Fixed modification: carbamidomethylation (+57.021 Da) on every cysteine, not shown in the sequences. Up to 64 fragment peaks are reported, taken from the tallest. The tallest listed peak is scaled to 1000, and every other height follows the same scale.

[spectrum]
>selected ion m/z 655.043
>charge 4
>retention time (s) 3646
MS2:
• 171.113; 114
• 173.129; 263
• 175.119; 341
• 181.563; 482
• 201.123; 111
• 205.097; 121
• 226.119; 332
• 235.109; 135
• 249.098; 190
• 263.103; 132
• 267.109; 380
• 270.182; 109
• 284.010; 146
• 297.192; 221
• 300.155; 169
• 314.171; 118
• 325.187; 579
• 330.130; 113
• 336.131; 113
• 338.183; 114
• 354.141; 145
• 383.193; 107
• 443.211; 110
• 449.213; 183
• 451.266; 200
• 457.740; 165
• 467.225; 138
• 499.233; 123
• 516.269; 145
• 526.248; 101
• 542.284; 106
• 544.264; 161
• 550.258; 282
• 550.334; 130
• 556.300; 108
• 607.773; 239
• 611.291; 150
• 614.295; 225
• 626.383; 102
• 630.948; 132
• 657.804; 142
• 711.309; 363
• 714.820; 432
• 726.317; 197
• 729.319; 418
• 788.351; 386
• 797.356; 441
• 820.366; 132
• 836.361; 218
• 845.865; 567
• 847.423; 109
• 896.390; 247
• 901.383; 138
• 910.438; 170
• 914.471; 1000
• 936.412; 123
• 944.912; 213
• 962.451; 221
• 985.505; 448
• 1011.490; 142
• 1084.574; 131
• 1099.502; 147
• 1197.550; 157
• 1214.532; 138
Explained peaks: 845.865 y13^2, 714.820 y11^2, 729.319 b6, 788.351 y12^2, 267.109 b2, 711.309 b6-H2O, 175.119 y1, 550.258 y8^2, 173.129 int(SL-CO), 896.390 y14^2, 607.773 y9^2, 614.295 b5, 962.451 y7, 944.912 y15^2, 451.266 y3, 249.098 b2-H2O, 449.213 b4-H2O, 1099.502 y8, 354.141 b3, 1214.532 y9, 467.225 b4, 235.109 int(FD-CO), 263.103 int(FD), 550.334 y4, 936.412 y15-NH3^2, 338.183 y2, 336.131 b3-H2O, 330.130 int(DVD), 201.123 int(SL), 847.423 y6
ID: EHSLFDPTDFDVDHDCHVIYR
How sure: almost certain, 99%
Elemental formula: C115H161N31O38S | Theoretical neutral mass: 2616.1340 Da | Cleavages seen: 17 of 20 | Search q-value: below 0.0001 | Precursor neutral mass: 2616.143 Da

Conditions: Derived from Saccharomyces cerevisiae. Recorded for this sample: material: cells; medium: medium lacking leucine and uracil. The peptides result from digestion with trypsin. Spectra from Orbitrap Eclipse, fragmentation method HCD.